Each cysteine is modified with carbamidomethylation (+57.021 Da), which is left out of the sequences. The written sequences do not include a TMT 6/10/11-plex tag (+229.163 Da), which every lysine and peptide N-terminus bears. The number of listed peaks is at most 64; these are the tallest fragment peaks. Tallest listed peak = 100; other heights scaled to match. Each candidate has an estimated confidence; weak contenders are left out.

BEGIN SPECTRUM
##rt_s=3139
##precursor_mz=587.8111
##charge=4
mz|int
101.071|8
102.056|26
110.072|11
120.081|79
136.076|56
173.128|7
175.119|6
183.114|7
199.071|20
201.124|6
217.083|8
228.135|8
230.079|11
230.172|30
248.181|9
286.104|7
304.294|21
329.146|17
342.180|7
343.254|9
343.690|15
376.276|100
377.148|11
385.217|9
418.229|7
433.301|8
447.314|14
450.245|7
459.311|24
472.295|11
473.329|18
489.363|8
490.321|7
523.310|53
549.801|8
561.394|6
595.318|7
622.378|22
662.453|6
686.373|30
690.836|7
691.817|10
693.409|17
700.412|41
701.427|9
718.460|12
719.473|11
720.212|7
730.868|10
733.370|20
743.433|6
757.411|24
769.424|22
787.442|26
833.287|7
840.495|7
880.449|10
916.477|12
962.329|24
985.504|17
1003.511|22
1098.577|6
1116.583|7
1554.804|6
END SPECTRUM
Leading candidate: LEDLSESIVNDFAYM[Oxidation]K
Reliability: almost certain, 99%
Other contenders: nothing close
Intensity explained: 69%
Protein match: Transmembrane emp24 domain-containing protein 10 (Tmed10, Q63584)
Organism: Rattus norvegicus
Stretches of unproven order: D3-L4, V9-F12
Annotated peaks:
102.056	imm E
120.081	imm F
136.076	imm Y
173.128	LS-CO internal
183.114	LS-H2O internal
199.071	SE-H2O internal
201.124	LS internal
217.083	SE internal
230.079	ND internal
230.172	cleaved tag
329.146	VND internal
343.254	b_1
343.690	y_3++
376.276	y_1
377.148	NDF internal
459.311	y_2-CH4SO
472.295	b_2
523.310	y_2
622.378	y_3-CH4SO
686.373	y_3
693.409	y_4-CH4SO
700.412	b_4
757.411	y_4
769.424	b_5-H2O
787.442	b_5
916.477	b_6
985.504	b_7-H2O
1003.511	b_7
1098.577	b_8-H2O
1116.583	b_8

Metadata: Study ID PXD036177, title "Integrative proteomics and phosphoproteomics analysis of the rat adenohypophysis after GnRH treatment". The biological material was derived from Rattus norvegicus. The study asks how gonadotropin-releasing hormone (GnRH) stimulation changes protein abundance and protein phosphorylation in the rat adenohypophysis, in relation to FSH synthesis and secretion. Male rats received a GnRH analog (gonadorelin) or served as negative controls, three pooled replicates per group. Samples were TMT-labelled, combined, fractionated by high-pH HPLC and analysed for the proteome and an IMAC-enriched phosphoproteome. Conditions of this sample: material: adenohypophysis; multiplexed conditions: negative control and GnRH (gonadorelin) treated. Peptides were generated by digestion with trypsin. Acquisition details: instrument Q Exactive HF, fragmentation HCD.